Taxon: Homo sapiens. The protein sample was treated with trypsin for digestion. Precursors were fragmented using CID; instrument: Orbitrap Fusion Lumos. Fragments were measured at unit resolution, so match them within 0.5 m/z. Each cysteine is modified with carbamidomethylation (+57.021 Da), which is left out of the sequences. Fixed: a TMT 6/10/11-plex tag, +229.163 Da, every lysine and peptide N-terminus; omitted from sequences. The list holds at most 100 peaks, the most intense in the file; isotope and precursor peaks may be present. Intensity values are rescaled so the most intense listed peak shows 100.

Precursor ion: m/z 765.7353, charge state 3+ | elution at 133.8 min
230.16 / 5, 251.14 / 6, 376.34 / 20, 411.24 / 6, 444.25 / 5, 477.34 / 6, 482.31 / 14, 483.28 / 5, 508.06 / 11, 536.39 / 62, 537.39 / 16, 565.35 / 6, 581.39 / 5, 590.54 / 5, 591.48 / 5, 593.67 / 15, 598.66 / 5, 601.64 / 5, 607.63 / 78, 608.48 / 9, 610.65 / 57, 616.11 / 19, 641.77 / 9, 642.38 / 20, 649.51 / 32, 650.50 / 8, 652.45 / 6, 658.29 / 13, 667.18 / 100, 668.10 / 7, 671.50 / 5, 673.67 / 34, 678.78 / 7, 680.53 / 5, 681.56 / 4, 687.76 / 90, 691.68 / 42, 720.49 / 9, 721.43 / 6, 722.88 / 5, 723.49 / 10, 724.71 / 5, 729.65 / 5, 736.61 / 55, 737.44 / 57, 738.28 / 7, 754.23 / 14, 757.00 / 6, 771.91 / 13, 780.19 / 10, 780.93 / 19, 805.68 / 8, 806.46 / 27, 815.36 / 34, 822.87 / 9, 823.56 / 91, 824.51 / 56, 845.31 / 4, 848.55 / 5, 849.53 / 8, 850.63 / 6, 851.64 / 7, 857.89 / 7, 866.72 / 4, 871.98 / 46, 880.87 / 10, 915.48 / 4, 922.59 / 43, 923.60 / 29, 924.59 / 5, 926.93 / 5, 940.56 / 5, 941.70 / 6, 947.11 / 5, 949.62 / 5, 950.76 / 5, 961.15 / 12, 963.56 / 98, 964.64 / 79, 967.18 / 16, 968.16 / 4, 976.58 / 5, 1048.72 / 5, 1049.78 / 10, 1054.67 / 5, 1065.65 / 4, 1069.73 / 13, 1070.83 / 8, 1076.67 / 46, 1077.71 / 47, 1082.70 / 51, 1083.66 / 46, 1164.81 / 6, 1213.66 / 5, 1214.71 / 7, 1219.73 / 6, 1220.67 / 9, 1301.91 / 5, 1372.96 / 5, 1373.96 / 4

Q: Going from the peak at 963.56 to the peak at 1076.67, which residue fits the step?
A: The gap is 113.11, which matches leucine or isoleucine (L/I), residue mass 113.08.

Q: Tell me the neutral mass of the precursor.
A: 2294.184 Da = 3 × (m/z − 1.00728).

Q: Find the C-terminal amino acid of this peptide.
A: K = lysine.

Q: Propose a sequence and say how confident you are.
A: DVYLQDIHCVSSLCK (99%)

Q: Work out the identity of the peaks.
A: 376.34 (y1) | 482.31 (b6 2+) | 536.39 (y2) | 537.39 (y2 iso1) | 607.63 (b8 2+) | 610.65 (y8 2+) | 649.51 (y3) | 650.50 (y3 iso1) | 667.18 (y9 2+) | 687.76 (b9 2+) | 720.49 (b4) | 736.61 (y4) | 806.46 (y5-NH3) | 823.56 (y5) | 824.51 (y5 iso1) | 848.55 (b5) | 880.87 (b13 2+) | 922.59 (y6) | 923.60 (y6 iso1) | 963.56 (b6) | 967.18 (y14-H2O 2+) | 1065.65 (y7-NH3) | 1076.67 (b7) | 1082.70 (y7) | 1213.66 (b8) | 1219.73 (y8)

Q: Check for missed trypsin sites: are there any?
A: None.

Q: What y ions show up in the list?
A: y1, y2, y3, y4, y5, y6, y7, y8 and y9.

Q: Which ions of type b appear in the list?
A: b4, b5, b6, b7, b8, b9 and b13.

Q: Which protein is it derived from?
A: Rho GTPase-activating protein 30 (ARHGAP30, Q7Z6I6), residues 81 to 95.